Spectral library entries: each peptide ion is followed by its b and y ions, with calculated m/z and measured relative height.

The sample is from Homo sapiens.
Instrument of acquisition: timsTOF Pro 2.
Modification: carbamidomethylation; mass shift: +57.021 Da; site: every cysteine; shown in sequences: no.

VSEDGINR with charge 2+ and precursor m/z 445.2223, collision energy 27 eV
289.1619	11	y2+
402.2459	9	y3+
431.1772	4	b4+
459.2674	34	y4+
574.2944	86	y5+
703.3369	96	y6+
715.3257	4	b7+
790.3690	100	y7+

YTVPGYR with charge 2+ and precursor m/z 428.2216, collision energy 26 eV
265.1183	19	b2+
338.1823	6	y2+
364.1867	3	b3+
395.2037	7	y3+
492.2565	100	y4+
518.2609	4	b5+
591.3250	40	y5+
692.3726	23	y6+

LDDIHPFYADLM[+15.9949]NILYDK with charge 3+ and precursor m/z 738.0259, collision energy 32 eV
262.1397	17	y2+
425.2031	31	y3+
536.7585	37	b9++
538.2872	31	y4+
594.2720	59	b10++
594.2882	30	b5+
650.8140	100	b11++
724.3317	54	b12++
765.4141	14	y6+
809.8947	68	y13++
912.4495	15	y7+
934.9662	79	y15++
1001.4727	66	b8+
1025.5336	63	y8+
1049.9932	63	y17++
1187.5367	18	b10+

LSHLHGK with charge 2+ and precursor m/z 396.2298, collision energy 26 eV
338.1823	55	b3+
341.1932	100	y3+
451.2664	45	b4+
454.2773	55	y4+
588.3253	51	b5+
591.3362	42	y5+
645.3467	51	b6+
678.3682	89	y6+

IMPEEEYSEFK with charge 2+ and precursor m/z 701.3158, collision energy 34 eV
245.1318	94	b2+
294.1812	86	y2+
510.2558	55	y4+
673.3192	53	y5+
729.3124	51	b6+
802.3618	22	y6+
931.4044	57	y7+
1060.4469	100	y8+
1157.4998	22	y9+

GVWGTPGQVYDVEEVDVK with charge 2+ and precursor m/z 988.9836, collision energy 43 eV
246.1812	23	y2+
343.1765	34	b3+
361.2082	20	y3+
400.1979	20	b4+
460.2766	23	y4+
501.2456	100	b5+
589.3192	11	y5+
598.2984	14	b6+
655.3198	21	b7+
718.3618	28	y6+
783.3784	5	b8+
817.4302	6	y7+
882.4468	6	b9+
932.4571	12	y8+
1095.5205	16	y9+
1160.5371	45	b11+
1194.5889	12	y10+
1259.6055	15	b12+
1322.6475	15	y11+
1379.6689	14	y12+
1476.7217	19	y13+

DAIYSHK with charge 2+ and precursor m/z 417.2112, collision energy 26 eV
284.1717	28	y2+
300.1554	16	b3+
371.2037	51	y3+
463.2187	6	b4+
534.2671	100	y4+
647.3511	67	y5+
718.3882	22	y6+